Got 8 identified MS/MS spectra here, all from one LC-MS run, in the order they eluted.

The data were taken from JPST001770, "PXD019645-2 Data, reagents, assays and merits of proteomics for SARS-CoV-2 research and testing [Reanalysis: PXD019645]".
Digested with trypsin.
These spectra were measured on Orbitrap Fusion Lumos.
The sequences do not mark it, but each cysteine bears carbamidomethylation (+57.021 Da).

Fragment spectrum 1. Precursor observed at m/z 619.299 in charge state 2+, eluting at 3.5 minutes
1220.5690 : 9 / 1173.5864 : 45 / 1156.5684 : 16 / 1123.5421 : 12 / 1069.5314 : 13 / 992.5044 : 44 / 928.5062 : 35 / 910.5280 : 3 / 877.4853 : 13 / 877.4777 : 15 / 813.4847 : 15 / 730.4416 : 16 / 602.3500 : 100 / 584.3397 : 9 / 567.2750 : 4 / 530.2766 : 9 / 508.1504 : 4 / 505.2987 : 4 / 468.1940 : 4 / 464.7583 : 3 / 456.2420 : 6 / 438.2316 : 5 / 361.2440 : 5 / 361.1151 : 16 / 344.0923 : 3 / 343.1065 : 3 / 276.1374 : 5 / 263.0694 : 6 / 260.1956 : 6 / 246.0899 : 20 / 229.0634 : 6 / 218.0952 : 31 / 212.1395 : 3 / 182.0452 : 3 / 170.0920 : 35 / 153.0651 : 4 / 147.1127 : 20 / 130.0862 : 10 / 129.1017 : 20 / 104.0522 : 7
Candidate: NMDM[Oxidation]KPGSTLK [confident]
Modified residues: oxidation on M4
Theoretical neutral mass: 1236.5842 Da
Order not fixed by the main ion series: G7-S8
Annotated peaks: Imm-M = 104.0522 | y1-18 = 129.1017 | y1-17 = 130.0862 | y1 = 147.1127 | a2 = 218.0952 | b2-17 = 229.0634 | b2 = 246.0899 | y2 = 260.1956 | int(DM[Oxidation]) = 263.0694 | int(M[Oxidation]K) = 276.1374 | b3-18 = 343.1065 | b3-17 = 344.0923 | b3 = 361.1151 | y3 = 361.2440 | int(PGSTL) = 456.2420 | y5 = 505.2987 | b4 = 508.1504 | y6-18 = 584.3397 | y6 = 602.3500 | y7 = 730.4416 | y8-64 = 813.4847 | y8 = 877.4777 | y9-64 = 928.5062 | y9 = 992.5044 | y10 = 1123.5421

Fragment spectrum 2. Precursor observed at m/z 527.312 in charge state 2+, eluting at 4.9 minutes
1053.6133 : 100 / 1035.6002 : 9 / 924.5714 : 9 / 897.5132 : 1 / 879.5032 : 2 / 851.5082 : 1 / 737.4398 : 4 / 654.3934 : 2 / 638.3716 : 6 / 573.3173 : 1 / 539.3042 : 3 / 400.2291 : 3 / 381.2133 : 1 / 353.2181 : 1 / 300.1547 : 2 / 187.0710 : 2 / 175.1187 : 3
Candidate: EGLVVRPQR [confident]
Modified residues: none
Theoretical neutral mass: 1052.6091 Da
Order not fixed by the main ion series: V4-R6, P7-Q8
Annotated peaks: y1 = 175.1187 | b2 = 187.0710 | b3 = 300.1547 | b4-18 = 381.2133 | y3 = 400.2291 | y4-17 = 539.3042 | y5-17 = 638.3716 | b6 = 654.3934 | y6-17 = 737.4398 | a8 = 851.5082 | b8 = 879.5032 | y8 = 924.5714 | precursor = 1053.6133

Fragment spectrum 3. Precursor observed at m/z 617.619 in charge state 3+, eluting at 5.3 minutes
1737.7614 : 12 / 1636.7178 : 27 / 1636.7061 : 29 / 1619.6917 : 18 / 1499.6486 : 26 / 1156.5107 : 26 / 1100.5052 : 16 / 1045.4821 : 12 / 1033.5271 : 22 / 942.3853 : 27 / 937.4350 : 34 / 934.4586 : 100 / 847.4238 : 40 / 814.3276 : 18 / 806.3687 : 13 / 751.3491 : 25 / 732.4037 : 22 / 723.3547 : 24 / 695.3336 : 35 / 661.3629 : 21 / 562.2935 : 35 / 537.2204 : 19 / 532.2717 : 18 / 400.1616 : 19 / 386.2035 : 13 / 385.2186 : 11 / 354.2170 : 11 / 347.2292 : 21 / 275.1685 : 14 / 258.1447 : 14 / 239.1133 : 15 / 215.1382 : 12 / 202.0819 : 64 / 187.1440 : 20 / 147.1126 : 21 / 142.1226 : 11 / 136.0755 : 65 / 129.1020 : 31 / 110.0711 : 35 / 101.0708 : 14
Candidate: LTHFDHYNQYEQQK [confident]
Modified residues: none
Theoretical neutral mass: 1849.8384 Da
Order not fixed by the main ion series: F4-H6, N8-Q9, E11-Q12
Annotated peaks: Imm-Q = 101.0708 | Imm-H = 110.0711 | y1-18 = 129.1020 | Imm-Y = 136.0755 | y1 = 147.1126 | a2 = 187.1440 | b2 = 215.1382 | int(TH) = 239.1133 | y2-17 = 258.1447 | y2 = 275.1685 | y3-18 = 385.2186 | y3-17 = 386.2035 | int(HFD) = 400.1616 | y4 = 532.2717 | int(HFDH) = 537.2204 | y5 = 695.3336 | a6 = 723.3547 | b6 = 751.3491 | y6-17 = 806.3687 | y7 = 937.4350 | y8 = 1100.5052 | b9 = 1156.5107 | y11 = 1499.6486 | y12-17 = 1619.6917 | y12 = 1636.7178 | y13 = 1737.7614

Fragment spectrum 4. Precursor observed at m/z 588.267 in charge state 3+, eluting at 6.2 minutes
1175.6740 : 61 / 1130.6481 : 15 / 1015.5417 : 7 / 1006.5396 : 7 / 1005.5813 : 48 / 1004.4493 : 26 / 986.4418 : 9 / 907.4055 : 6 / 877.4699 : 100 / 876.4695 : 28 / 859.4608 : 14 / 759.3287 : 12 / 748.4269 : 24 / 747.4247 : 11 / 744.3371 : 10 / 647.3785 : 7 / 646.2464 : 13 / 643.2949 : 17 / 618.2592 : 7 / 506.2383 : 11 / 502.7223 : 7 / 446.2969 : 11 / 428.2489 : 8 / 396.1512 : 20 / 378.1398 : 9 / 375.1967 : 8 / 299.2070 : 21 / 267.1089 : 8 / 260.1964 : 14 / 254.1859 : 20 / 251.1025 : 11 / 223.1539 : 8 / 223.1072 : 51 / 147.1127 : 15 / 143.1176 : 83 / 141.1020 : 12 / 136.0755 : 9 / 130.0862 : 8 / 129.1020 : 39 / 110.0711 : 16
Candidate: SYEEHIPYTHMNGGK [confident]
Modified residues: none
Theoretical neutral mass: 1761.7781 Da
Order not fixed by the main ion series: S1-Y2, E3-H5, N12-G14
Annotated peaks: Imm-H = 110.0711 | y1-18 = 129.1020 | y1-17 = 130.0862 | Imm-Y = 136.0755 | y1 = 147.1127 | a2 = 223.1072 | b2 = 251.1025 | y4 = 375.1967 | int(EEH-18) = 378.1398 | int(EEH) = 396.1512 | y5 = 506.2383 | y6 = 643.2949 | b5 = 646.2464 | y7 = 744.3371 | b6 = 759.3287 | y8 = 907.4055 | y9-18 = 986.4418 | y9 = 1004.4493

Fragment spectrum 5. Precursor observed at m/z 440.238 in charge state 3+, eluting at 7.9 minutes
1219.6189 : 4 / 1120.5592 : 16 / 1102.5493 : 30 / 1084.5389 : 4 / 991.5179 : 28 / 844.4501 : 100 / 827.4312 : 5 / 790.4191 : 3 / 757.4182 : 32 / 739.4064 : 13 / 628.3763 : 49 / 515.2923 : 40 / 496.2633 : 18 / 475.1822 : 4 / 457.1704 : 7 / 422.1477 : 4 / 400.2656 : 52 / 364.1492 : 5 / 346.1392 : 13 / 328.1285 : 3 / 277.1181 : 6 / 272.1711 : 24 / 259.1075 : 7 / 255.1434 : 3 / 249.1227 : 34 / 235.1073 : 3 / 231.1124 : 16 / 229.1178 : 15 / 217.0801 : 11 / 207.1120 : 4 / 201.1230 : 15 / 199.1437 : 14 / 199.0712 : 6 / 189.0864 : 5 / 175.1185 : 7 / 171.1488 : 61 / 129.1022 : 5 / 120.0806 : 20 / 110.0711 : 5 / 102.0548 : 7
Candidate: VVEFSELDKPR [confident]
Modified residues: none
Theoretical neutral mass: 1317.6929 Da
Order not fixed by the main ion series: none
Annotated peaks: Imm-E = 102.0548 | Imm-F = 120.0806 | a2 = 171.1488 | y1 = 175.1185 | int(SE-28) = 189.0864 | int(SE-18) = 199.0712 | b2 = 199.1437 | int(VE-28) = 201.1230 | int(FS-28) = 207.1120 | int(SE) = 217.0801 | int(VE) = 229.1178 | int(FS) = 235.1073 | int(EF-28) = 249.1227 | y2-17 = 255.1434 | int(EF-18) = 259.1075 | y2 = 272.1711 | int(EF) = 277.1181 | int(EFS-18) = 346.1392 | int(EFS) = 364.1492 | y3 = 400.2656 | y8^2 = 496.2633 | y4 = 515.2923 | y5 = 628.3763 | y6-18 = 739.4064 | y6 = 757.4182 | y7-17 = 827.4312 | y7 = 844.4501 | y8 = 991.5179 | y9-18 = 1102.5493 | y9 = 1120.5592 | y10 = 1219.6189

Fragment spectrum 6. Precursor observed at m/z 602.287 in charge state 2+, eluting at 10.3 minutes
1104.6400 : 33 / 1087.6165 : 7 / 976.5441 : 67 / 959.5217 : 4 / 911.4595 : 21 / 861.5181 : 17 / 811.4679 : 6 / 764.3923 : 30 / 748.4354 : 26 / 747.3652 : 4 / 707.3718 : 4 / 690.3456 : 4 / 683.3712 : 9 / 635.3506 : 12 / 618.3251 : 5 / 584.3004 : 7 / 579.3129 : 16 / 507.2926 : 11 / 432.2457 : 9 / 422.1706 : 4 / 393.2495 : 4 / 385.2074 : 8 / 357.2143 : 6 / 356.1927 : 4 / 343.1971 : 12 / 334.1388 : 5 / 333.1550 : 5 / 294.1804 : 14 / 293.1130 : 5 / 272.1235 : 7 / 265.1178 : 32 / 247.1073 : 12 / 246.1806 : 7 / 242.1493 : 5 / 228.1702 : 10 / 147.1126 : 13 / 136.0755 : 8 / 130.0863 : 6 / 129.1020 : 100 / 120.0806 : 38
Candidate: EYFGQFGEVK [confident]
Modified residues: none
Theoretical neutral mass: 1202.5608 Da
Order not fixed by the main ion series: E1-Y2, G7-E8
Annotated peaks: Imm-F = 120.0806 | y1-18 = 129.1020 | y1-17 = 130.0863 | Imm-Y = 136.0755 | y1 = 147.1126 | y2-18 = 228.1702 | y2 = 246.1806 | a2 = 265.1178 | b2 = 293.1130 | int(FGQ) = 333.1550 | int(FGE) = 334.1388 | y3-18 = 357.2143 | b3-18 = 422.1706 | y4 = 432.2457 | y5 = 579.3129 | y6-17 = 690.3456 | y6 = 707.3718 | y7-17 = 747.3652 | y7 = 764.3923 | y8 = 911.4595

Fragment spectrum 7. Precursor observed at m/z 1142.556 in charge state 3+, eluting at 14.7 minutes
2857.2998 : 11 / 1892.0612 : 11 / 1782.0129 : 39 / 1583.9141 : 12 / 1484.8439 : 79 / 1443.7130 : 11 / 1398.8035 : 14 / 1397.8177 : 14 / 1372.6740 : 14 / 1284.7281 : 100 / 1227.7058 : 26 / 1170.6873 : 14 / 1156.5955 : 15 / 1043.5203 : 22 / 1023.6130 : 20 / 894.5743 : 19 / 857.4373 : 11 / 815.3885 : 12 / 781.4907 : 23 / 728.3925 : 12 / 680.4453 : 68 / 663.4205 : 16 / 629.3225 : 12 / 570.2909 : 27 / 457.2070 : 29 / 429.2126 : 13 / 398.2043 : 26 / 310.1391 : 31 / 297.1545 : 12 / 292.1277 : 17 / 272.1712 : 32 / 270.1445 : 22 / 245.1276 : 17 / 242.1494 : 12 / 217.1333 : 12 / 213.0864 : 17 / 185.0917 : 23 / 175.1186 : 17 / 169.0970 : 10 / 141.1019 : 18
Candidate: DPPFLPESAQSSKPSSAQQASELWEVVEEPR [fairly confident]
Modified residues: none
Theoretical neutral mass: 3424.6423 Da
Order not fixed by the main ion series: D1-P2, P6-Q19, S21-E22, V27-E29
Annotated peaks: y1 = 175.1186 | a2 = 185.0917 | b2 = 213.0864 | y2 = 272.1712 | b3-18 = 292.1277 | b3 = 310.1391 | a4 = 429.2126 | b4 = 457.2070 | b5 = 570.2909 | y5 = 629.3225 | y6 = 728.3925 | y7 = 857.4373 | y8 = 1043.5203 | y9 = 1156.5955 | y11 = 1372.6740 | y12 = 1443.7130

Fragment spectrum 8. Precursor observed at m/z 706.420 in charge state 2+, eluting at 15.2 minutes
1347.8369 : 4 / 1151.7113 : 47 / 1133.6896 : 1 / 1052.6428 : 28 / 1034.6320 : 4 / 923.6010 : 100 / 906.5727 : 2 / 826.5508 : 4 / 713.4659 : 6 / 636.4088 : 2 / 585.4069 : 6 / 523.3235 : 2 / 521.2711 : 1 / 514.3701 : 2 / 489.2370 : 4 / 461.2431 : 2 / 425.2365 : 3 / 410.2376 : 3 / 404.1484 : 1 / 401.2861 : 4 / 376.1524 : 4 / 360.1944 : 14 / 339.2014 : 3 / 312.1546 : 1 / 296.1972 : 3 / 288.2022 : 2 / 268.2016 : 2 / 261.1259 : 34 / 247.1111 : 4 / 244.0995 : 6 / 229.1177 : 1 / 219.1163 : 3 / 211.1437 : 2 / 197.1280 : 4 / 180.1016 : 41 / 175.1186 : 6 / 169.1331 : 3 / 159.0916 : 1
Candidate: LM[Oxidation]VEPLQAILIR [confident]
Modified residues: oxidation on M2
Theoretical neutral mass: 1410.8269 Da
Order not fixed by the main ion series: L1-M2
Annotated peaks: y1 = 175.1186 | b2-64 = 197.1280 | int(PL) = 211.1437 | int(M[Oxidation]V-28) = 219.1163 | int(VE) = 229.1177 | int(M[Oxidation]V) = 247.1111 | b2 = 261.1259 | y2 = 288.2022 | b3-64 = 296.1972 | int(PLQ) = 339.2014 | b3 = 360.1944 | int(M[Oxidation]VE) = 376.1524 | y3 = 401.2861 | int(PLQA) = 410.2376 | b4-64 = 425.2365 | a4 = 461.2431 | b4 = 489.2370 | y4 = 514.3701 | int(PLQAI) = 523.3235 | y5 = 585.4069 | int(PLQAIL) = 636.4088 | y6 = 713.4659 | y7 = 826.5508 | y8-17 = 906.5727 | y8 = 923.6010 | y9-18 = 1034.6320 | y9 = 1052.6428 | y10 = 1151.7113